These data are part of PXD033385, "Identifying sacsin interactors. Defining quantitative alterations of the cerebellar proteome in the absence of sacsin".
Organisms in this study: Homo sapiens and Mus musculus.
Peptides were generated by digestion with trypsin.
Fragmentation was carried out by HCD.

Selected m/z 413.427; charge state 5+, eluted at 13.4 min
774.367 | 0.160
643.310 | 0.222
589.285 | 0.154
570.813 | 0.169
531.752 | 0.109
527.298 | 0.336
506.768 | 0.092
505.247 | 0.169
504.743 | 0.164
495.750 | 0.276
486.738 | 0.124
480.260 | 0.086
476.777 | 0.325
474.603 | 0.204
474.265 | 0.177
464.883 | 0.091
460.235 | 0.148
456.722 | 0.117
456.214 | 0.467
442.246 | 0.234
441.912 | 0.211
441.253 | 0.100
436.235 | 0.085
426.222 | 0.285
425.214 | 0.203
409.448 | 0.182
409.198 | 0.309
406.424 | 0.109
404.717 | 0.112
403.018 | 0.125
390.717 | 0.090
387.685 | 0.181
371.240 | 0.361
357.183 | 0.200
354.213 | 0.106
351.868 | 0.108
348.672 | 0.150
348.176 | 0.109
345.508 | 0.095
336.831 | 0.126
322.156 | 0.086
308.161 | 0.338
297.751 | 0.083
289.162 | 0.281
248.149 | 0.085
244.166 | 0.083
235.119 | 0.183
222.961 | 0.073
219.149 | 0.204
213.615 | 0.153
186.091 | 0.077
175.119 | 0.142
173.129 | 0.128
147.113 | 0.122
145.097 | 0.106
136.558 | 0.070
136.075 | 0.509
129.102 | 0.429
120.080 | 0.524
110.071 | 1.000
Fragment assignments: H immonium at 110.071 | y1-H2O at 129.102 | y1 at 147.113 | y2 at 244.166 | b7-H2O^2 at 348.176 | b7-NH3^2 at 348.672 | y9^3 at 351.868 | b7^2 at 357.183 | b8-H2O^2 at 404.717 | y7^2 at 441.253 | y8^2 at 476.777 | y9^2 at 527.298 | y10^2 at 570.813
Likeliest peptide: KSSSVHSIPSTANRPNRPK
Certainty: good, 90%
Formula: C86H147N31O28; Calculated mass: 2062.1032 Da; Explained intensity: 28%; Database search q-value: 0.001; Protein: Calcium-activated potassium channel subunit alpha-1 (Kcnma1, Q08460); Protein positions: 1175-1193; Taxon: Mus musculus; Order not shown by the fragments: K1-S7, I8-P9, N13-R17
Likely also present: HRWYPHGQYHNR, charge 4, m/z 413.45; its peaks: y1 at 175.119 | y2 at 289.162 | y3 at 426.222 | y4 at 589.285 | b4 at 643.310 | y6 at 774.367